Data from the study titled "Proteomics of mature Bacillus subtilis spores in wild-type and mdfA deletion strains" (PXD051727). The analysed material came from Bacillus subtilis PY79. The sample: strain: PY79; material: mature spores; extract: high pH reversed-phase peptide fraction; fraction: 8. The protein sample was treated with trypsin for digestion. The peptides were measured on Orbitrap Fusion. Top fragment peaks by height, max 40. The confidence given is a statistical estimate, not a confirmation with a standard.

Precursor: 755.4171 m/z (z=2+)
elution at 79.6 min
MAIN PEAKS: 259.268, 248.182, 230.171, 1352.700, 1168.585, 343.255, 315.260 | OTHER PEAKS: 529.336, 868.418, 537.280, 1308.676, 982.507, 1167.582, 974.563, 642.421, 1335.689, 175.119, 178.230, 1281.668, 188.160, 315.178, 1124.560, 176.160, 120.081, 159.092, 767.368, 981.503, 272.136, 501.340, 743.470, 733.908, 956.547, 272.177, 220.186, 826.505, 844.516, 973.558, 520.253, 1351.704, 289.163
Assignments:
175.119: y1
289.163: y3
537.280: y5
767.368: y7
868.418: y8
981.503: y9
1167.582: y10
343.255: b1
529.336: b2
642.421: b3
743.470: b4
844.516: b5
973.558: b6
272.136: y3-NH3
520.253: y5-NH3
826.505: b5-H2O
315.260: a1
501.340: a2
120.081: immonium F
159.092: immonium W
230.171: cleaved tag
Likeliest peptide: [+229.1629]-IWLTTEFTGGR (high, 99%)
Mods: a TMT 6/10/11-plex tag on the N-terminus | Calculated mass: 1508.8190 Da | Precursor error: +0.4 ppm | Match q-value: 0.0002 | Protein match: Putative sugar phosphate isomerase YwlF (ywlF, P39156) | Residues: 123-133 | Precursor neutral mass: 1508.820 Da | Residues whose order the peaks leave open: F7-T8